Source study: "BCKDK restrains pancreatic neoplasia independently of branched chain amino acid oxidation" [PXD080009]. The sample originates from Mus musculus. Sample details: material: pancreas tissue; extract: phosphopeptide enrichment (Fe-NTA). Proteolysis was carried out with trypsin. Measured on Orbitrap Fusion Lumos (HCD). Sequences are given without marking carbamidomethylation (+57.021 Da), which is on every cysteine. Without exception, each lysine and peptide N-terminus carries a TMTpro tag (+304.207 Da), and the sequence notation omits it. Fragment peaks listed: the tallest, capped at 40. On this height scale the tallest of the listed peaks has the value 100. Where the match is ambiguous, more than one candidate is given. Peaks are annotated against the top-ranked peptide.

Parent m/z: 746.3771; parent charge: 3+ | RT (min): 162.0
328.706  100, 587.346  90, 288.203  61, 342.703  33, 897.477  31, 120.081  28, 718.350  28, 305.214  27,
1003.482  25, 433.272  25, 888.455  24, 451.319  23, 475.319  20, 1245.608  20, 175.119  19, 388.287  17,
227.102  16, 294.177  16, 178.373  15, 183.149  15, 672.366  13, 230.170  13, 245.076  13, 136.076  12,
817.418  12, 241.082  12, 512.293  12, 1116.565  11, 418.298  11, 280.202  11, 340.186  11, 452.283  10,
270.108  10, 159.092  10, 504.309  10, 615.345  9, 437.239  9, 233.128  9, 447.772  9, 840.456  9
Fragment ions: 175.12 is y1 +R; 288.20 is y2 +I; 718.35 is y5 +WED; 817.42 is y6 +V; 888.46 is y7 +A; 1003.48 is y8 +D; 1116.57 is y9 +L; 1245.61 is y10 +E; 433.27 is b1 +Q; 504.31 is b2 +A; 587.35 is b3-H3PO4; 340.19 is int. PIE; 437.24 is int. PPIE; 159.09 is immonium W; 305.21 is cleaved tag
Sequence: QAT(ph)PPIELDAVWEDIR
ID confidence: confident
Elemental formula: C91[13C]7H155N22[15N]2O33P
Mass error: -0.3 ppm
Bonds covered: 10 of 15
Protein's organism: Mus musculus
Measured neutral mass: 2236.109 Da
Stretches of unproven order: T3-I6, W12-D14